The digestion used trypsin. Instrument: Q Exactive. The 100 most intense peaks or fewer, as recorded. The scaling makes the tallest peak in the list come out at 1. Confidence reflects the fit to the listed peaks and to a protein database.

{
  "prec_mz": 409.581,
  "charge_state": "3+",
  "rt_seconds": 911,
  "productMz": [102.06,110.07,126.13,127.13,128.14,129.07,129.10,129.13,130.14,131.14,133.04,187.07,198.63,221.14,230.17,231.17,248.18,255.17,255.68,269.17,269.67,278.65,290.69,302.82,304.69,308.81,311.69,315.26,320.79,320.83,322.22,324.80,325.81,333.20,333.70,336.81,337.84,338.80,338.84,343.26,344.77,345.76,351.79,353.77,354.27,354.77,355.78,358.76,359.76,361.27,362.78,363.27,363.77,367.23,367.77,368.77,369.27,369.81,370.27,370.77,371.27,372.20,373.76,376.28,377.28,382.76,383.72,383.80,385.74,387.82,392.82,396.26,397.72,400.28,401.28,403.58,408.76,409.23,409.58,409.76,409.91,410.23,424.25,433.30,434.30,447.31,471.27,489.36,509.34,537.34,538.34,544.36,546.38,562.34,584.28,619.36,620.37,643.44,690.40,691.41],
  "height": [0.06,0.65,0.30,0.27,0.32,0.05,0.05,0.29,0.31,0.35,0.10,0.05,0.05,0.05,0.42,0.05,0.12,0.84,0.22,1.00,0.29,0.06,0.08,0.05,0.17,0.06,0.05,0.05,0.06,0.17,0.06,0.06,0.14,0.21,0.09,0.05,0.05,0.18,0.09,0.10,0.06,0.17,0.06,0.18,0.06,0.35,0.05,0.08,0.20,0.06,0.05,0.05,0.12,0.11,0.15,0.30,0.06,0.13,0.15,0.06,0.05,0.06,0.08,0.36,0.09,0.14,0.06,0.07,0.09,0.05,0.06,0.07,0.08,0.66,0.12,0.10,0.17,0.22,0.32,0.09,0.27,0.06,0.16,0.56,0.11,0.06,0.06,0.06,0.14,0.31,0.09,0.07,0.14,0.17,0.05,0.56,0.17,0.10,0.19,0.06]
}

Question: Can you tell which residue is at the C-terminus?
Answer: K (lysine).

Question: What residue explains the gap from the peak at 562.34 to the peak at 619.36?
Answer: The interval measures 57.02 and matches glycine (G), residue mass 57.02.

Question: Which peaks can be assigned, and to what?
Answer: 376.28 -> y1, 433.30 -> y2, 562.34 -> y3, 619.36 -> y4, 690.40 -> y5, 343.26 -> b1, 400.28 -> b2, 537.34 -> b3, 269.17 -> b3(2+), 304.69 -> b4(2+), 333.20 -> b5(2+), 397.72 -> b6(2+), 315.26 -> a1, 509.34 -> a3, 403.58 -> precursor-H2O(3+), 409.58 -> precursor(3+), 129.07 -> int AG, 187.07 -> int GE, 102.06 -> Imm-E, 110.07 -> Imm-H, 230.17 -> intact tag, 126.13 -> tag reporter, 127.13 -> tag reporter, 128.14 -> tag reporter, 129.13 -> tag reporter, 130.14 -> tag reporter, 131.14 -> tag reporter, 231.17 -> intact tag isotope, 269.67 -> b3(2+) isotope, 333.70 -> b5(2+) isotope, 377.28 -> y1 isotope, 401.28 -> b2 isotope, 409.91 -> precursor(3+) isotope, 434.30 -> y2 isotope, 538.34 -> b3 isotope, 620.37 -> y4 isotope, 691.41 -> y5 isotope

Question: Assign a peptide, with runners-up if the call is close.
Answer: (tmt)-LGHAGEGK(tmt)
Posterior probability: 99%
Alternatives: none